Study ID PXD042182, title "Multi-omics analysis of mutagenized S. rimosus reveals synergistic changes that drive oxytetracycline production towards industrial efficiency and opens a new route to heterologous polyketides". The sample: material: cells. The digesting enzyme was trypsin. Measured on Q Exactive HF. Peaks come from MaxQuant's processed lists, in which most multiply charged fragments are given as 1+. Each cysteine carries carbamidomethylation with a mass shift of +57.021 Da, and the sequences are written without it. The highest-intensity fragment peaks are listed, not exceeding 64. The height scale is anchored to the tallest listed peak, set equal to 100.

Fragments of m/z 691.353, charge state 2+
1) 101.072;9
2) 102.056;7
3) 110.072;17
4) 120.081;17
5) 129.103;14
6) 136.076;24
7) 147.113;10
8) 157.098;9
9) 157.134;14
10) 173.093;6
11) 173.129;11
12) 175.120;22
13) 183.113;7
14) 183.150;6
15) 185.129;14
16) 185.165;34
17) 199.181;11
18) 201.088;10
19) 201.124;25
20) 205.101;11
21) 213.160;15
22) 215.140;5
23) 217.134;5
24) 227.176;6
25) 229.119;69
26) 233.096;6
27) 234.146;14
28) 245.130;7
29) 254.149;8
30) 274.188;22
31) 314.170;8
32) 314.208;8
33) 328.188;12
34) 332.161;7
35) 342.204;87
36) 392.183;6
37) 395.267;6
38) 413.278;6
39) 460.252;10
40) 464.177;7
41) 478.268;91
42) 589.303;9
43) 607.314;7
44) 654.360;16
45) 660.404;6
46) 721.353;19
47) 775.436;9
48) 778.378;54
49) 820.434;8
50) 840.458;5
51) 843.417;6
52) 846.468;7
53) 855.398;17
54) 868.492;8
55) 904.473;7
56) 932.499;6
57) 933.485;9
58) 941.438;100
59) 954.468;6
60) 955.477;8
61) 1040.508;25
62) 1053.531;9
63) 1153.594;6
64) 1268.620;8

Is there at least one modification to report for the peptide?
No modifications to list.

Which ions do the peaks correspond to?
941.438 (y8) | 478.268 (y4) | 342.204 (b3) | 229.119 (b2) | 778.378 (y7) | 185.165 (int LV-CO) | 201.124 (a2) | 1040.508 (y9) | 136.076 (imm. Y) | 721.353 (y6) | 120.081 (imm. F) | 213.160 (int LV) | 234.146 (y2) | 129.103 (y1-H2O) | 328.188 (int DLV) | 460.252 (y4-H2O) | 147.113 (y1) | 589.303 (y5-H2O) | 314.208 (a3) | 1268.620 (y11) | 464.177 (int YGNE) | 332.161 (int PFS) | 102.056 (imm. E) | 607.314 (y5) | 245.130 (int PF) | 1153.594 (y10) | 217.134 (int PF-CO)

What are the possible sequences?
IDLVYGNEPFSK
Match confidence: 99%

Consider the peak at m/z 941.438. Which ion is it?
The peak at m/z 941.438 belongs to y8, i.e. the last 8 residues (YGNEPFSK), charge 1+.